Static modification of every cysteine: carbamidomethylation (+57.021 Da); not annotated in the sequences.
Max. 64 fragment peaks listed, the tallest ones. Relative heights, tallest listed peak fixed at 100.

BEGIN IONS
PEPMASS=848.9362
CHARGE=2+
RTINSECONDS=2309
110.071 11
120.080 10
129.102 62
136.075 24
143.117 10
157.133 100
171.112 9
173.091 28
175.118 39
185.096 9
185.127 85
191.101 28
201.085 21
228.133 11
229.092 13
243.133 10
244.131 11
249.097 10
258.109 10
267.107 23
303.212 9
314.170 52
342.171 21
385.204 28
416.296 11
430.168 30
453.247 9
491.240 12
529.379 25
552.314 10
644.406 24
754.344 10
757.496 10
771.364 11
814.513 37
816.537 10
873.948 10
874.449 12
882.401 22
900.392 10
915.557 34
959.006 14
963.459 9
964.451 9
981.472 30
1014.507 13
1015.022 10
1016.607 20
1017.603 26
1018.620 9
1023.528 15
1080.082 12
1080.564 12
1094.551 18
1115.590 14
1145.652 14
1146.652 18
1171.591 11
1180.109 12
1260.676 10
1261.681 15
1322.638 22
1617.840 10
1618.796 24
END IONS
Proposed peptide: EHYPNLQVIGGNIATA - high
Chemical formula: C75H117N21O24 | Calculated mass: 1695.8580 Da | Share of listed intensity explained: 25% | Cleavages seen: 8 of 15 | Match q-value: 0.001 | Neutral mass: 1695.858 Da | Termini: one end was not made by the enzyme
Annotated peaks: 430.168 is b3, 981.472 is b8, 173.091 is y2-H2O, 191.101 is y2, 136.075 is imm Y, 267.107 is b2, 1322.638 is b12, 882.401 is b7, 1094.551 is b9, 229.092 is internal GGN, 491.240 is b8²⁺, 228.133 is internal IGG, 110.071 is imm H, 249.097 is b2-H2O, 552.314 is internal PNLQV, 754.344 is b6, 963.459 is b8-H2O, 964.451 is b8-NH3

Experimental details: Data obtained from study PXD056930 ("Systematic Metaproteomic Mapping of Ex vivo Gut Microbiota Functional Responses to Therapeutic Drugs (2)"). Digestion protease: trypsin. These are HCD spectra acquired on Orbitrap Exploris 480.